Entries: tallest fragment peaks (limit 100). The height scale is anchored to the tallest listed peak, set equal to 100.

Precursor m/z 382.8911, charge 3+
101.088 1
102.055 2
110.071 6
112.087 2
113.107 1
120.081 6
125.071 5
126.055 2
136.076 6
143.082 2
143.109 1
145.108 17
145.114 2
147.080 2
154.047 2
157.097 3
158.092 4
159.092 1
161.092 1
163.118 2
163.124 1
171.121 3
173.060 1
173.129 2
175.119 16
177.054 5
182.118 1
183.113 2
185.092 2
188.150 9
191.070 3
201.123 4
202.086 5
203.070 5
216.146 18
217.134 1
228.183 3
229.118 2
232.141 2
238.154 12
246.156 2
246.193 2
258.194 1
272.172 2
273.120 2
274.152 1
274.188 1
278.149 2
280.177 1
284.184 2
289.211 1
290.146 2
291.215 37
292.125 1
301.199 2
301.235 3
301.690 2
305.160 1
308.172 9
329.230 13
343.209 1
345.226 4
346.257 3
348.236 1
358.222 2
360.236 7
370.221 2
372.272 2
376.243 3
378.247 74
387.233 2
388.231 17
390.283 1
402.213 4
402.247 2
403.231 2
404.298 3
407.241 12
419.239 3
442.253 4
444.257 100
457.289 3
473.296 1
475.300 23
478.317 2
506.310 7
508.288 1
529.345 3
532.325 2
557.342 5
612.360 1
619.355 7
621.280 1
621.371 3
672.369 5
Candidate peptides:
- [+144.1021]-ALDLDPSK[+144.1021]: 0.99
Formula: C45[13C]6H87N11[15N]2O16
Mass error: -1.8 ppm
From protein: 3-ketoacyl-CoA thiolase, mitochondrial (Acaa2, Q8BWT1)
Protein's organism: Mus musculus
Marked peaks: 444.257: b3 | 378.247: y2 | 291.215: y1 | 475.300: y3 | 216.146: b1 | 145.108: cleaved tag | 329.230: b2 | 238.154: y3++ | 188.150: a1 | 360.236: y2-H2O | 672.369: b5 | 557.342: b4 | 201.123: LD-CO internal | 301.235: a2 | 457.289: y3-H2O | 157.097: PS-CO internal | 529.345: a4 | 185.092: PS internal | 229.118: LD internal | 274.188: y1-NH3

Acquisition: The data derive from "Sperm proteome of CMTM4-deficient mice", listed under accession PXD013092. The sample comes from Mus musculus. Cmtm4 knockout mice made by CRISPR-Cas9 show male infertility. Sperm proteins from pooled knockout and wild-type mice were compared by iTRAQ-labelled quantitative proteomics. Sample conditions: material: sperm; itraq mix: Cmtm4 knockout and wild type. The protease here was trypsin. Instrument of acquisition: Q Exactive.